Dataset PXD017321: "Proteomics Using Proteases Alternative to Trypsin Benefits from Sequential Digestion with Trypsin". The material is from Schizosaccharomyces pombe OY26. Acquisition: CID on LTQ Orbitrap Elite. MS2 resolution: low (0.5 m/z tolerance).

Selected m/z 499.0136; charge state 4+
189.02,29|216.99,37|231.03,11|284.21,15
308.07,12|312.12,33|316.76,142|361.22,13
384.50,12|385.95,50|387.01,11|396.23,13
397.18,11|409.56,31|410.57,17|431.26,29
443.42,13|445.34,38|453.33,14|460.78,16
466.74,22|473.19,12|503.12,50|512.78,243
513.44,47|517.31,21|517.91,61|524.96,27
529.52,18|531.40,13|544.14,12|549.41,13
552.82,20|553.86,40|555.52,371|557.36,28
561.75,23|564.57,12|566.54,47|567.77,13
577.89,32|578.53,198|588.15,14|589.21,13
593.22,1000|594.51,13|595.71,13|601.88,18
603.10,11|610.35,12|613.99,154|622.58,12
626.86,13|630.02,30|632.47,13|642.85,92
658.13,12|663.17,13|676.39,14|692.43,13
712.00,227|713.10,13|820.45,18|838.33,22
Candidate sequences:
1) DTLLKPVAMYNDPFRRG 99%
Formula: C89H141N25O25S | Monoisotopic mass: 1992.0251 Da | Share of listed intensity explained: 69% | Source protein: Glutamine synthetase (gln1, Q09179) | Position in protein: 77-93 | Protein's organism: Schizosaccharomyces pombe | Measured neutral mass: 1992.025 Da | Stretches of unproven order: D1-T2, L4-K5, P6-V7, N11-D12, P13-G17
Ion assignments: 189.02 (a2), 216.99 (b2), 312.12 (b3-H2O), 316.76 (y5^2), 431.26 (y7^2), 512.78 (y8^2), 517.31 (y4-H2O), 555.52 (y14^3), 578.53 (y9^2), 593.22 (y15^3), 613.99 (y10^2), 712.00 (y12^2), 838.33 (b8)